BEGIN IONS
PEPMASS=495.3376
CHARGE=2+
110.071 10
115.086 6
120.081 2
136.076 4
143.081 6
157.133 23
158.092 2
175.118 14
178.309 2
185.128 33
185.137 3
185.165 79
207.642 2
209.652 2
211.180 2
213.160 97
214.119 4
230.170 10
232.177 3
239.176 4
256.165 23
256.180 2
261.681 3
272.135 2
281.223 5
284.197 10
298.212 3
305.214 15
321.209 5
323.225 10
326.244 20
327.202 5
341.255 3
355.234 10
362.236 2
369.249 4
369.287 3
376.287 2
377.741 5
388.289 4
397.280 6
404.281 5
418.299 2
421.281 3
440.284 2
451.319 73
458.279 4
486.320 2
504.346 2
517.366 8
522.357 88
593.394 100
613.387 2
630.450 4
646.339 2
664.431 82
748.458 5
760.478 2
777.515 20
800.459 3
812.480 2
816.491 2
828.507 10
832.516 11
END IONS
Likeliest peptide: LVIAAAK(+304.21) (confidence 0.95)
Modifications: a TMTpro tag on K7; Precursor error: +0.1 ppm; Matched intensity: 80%; Backbone bonds with an ion: 5 of 6; Order not shown by the fragments: L1-V2
Interpreted peaks: 115.086 [internal AA-CO] | 143.081 [internal AA] | 157.133 [internal IA-CO] | 185.128 [internal IA] | 185.165 [a2] | 213.160 [b2] | 214.119 [internal AAA] | 256.165 [internal IAA] | 284.197 [internal VIA] | 305.214 [tag ion] | 326.244 [b3] | 327.202 [internal IAAA] | 355.234 [internal VIAA] | 369.287 [a4] | 397.280 [b4] | 451.319 [y1] | 504.346 [y2-H2O] | 522.357 [y2] | 593.394 [y3] | 664.431 [y4] | 777.515 [y5]

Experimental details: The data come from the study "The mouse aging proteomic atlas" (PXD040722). This one is from Mus musculus. Enzyme used for proteolysis: trypsin. MS/MS acquired on Orbitrap Fusion Lumos.